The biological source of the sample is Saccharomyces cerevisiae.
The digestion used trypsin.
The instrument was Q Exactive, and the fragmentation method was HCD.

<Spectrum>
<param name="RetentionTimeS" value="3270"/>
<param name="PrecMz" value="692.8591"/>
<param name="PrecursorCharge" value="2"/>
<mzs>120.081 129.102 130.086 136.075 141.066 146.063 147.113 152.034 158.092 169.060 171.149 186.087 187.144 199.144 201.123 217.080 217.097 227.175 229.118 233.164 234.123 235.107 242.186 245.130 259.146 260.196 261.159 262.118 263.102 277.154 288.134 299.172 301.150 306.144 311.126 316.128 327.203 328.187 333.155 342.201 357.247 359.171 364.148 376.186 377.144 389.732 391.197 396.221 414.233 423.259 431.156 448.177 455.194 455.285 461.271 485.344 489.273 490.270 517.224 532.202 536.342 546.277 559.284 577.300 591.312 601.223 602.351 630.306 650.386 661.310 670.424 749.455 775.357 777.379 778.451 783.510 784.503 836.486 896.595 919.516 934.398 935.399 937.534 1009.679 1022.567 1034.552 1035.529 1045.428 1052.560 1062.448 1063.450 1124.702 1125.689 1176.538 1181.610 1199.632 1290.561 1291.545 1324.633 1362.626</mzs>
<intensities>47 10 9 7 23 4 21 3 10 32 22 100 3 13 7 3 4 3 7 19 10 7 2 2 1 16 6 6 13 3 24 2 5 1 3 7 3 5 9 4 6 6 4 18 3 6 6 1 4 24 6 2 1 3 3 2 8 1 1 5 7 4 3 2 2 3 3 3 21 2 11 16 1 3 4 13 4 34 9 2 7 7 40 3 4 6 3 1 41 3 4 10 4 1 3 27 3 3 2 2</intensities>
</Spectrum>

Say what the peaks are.
120.081 → imm(F)
129.102 → y1-H2O
130.086 → y1-NH3
136.075 → imm(Y)
147.113 → y1
158.092 → a2
169.060 → b2-NH3
186.087 → b2
217.080 → internal DT
234.123 → internal NF-CO
235.107 → internal FD-CO
242.186 → y2-H2O
260.196 → y2
262.118 → internal NF
263.102 → internal FD
277.154 → internal LY
301.150 → internal SVN
316.128 → b3-NH3
327.203 → internal VNL
333.155 → b3
364.148 → internal FDT
377.144 → internal NFD
391.197 → internal NLY
414.233 → internal SVNL
423.259 → y3
431.156 → b4-NH3
448.177 → b4
532.202 → b5-NH3
536.342 → y4
591.312 → y10-H2O++
650.386 → y5
749.455 → y6
836.486 → y7
919.516 → y8-H2O
937.534 → y8
1034.552 → y9-H2O
1035.529 → y9-NH3
1052.560 → y9
1181.610 → y10-H2O
1199.632 → y10

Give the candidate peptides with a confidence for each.
ANFDTSVNLYLK [99%]